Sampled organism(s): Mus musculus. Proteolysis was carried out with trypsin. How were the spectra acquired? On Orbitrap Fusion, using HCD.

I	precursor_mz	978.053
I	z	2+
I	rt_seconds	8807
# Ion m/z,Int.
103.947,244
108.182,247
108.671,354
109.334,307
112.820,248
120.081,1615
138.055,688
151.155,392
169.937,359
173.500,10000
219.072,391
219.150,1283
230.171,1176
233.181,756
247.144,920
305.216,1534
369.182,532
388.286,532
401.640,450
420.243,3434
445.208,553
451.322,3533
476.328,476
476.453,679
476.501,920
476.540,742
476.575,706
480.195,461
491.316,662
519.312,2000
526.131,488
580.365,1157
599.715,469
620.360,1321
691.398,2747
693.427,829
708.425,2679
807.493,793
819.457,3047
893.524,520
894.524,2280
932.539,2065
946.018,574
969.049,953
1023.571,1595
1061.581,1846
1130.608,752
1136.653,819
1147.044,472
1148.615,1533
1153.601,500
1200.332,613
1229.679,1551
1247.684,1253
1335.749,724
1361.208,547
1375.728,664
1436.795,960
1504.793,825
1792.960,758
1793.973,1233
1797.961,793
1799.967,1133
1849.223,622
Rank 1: (+304.21)-DVTAQLESVQEK(+304.21) - 0.99
Chemical formula: C72[13C]14H145N17[15N]4O29
Theoretical neutral mass: 1954.0868 Da
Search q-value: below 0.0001
Taxon: Mus musculus
Measured neutral mass: 1954.091 Da
Order not fixed by the main ion series: none
Fragment assignments:
intact tag 305.216
b1 420.243
y1 451.322
a2 491.316
b2 519.312
y2 580.365
b3 620.360
b4 691.398
y3 708.425
y4 807.493
b5 819.457
y5 894.524
b6 932.539
precursor-H2O++ 969.049
y6 1023.571
b7 1061.581
b8-H2O 1130.608
y7 1136.653
b8 1148.615
b9-H2O 1229.679
b9 1247.684
y9 1335.749
y10 1436.795
b11 1504.793